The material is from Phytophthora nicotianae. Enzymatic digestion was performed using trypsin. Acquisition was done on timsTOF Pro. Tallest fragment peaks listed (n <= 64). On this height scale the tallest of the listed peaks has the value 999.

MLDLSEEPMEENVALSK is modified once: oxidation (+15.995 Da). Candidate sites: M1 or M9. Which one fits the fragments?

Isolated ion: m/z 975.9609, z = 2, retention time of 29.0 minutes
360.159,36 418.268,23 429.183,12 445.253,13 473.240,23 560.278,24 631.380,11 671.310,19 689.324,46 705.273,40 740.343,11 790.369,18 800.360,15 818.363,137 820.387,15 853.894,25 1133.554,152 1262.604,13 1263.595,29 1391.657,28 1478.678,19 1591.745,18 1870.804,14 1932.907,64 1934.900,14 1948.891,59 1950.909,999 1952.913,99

The site of modification is M9; the peptide is MLDLSEEPM(ox)EENVALSK. Take b6 at 689.324, b7 at 818.363 and y10 at 1133.554: this evidence fits M9 and not M1.

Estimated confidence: 95%
Could also be: MLDLSEEP(ox)MEENVALSK 5%
Peaks accounted for for the first candidate:
360.16: b3
418.27: y4
445.25: a4
473.24: b4
560.28: b5
631.38: y6
671.31: b6-H2O
689.32: b6
790.37: a7
800.36: b7-H2O
818.36: b7
853.89: y15^2
1133.55: y10
1262.60: y11
1391.66: y12
1478.68: y13
1591.75: y14
1950.91: prec